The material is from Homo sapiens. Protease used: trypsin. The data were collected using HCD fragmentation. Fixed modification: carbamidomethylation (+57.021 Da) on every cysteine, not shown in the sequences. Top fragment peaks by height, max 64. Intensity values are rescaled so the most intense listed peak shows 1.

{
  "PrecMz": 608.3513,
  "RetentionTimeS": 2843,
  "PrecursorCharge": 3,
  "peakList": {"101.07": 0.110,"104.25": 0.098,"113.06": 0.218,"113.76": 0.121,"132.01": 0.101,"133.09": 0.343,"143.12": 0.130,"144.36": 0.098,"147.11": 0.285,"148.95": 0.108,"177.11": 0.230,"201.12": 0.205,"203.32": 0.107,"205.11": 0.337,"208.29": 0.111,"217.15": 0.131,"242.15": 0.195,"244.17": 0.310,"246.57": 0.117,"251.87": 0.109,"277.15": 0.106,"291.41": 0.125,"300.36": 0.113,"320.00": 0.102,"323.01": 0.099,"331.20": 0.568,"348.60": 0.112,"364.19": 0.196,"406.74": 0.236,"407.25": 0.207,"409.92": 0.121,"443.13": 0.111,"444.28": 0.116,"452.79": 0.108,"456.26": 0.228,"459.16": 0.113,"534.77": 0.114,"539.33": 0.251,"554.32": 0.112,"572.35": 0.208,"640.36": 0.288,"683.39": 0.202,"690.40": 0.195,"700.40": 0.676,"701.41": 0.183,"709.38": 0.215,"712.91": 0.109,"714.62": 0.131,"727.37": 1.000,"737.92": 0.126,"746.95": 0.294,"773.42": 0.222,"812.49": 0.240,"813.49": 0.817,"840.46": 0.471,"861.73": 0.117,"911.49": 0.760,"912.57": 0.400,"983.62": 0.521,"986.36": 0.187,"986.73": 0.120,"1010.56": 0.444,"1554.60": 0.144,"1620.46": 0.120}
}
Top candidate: SARIPDSIAVIQQLSPK
Confidence in the match: high
Bond coverage: 10 of 16
Protein: Sterile alpha motif domain-containing protein 9 (SAMD9, Q5K651)
Location: 844-860
Taxon: Homo sapiens
Observed mass: 1822.032 Da
Residues whose order the peaks leave open: S1-S7
Labelled peaks: 147.11: y1 | 244.17: y2 | 331.20: y3 | 444.28: y4 | 572.35: y5 | 700.40: y6 | 813.49: y7 | 407.25: y7²⁺ | 912.57: y8 | 727.37: b7 | 364.19: b7²⁺ | 840.46: b8 | 911.49: b9 | 1010.56: b10 | 690.40: b13²⁺ | 737.92: b14-H2O²⁺ | 201.12: int. SI | 242.15: int. IQ | 101.07: imm(Q)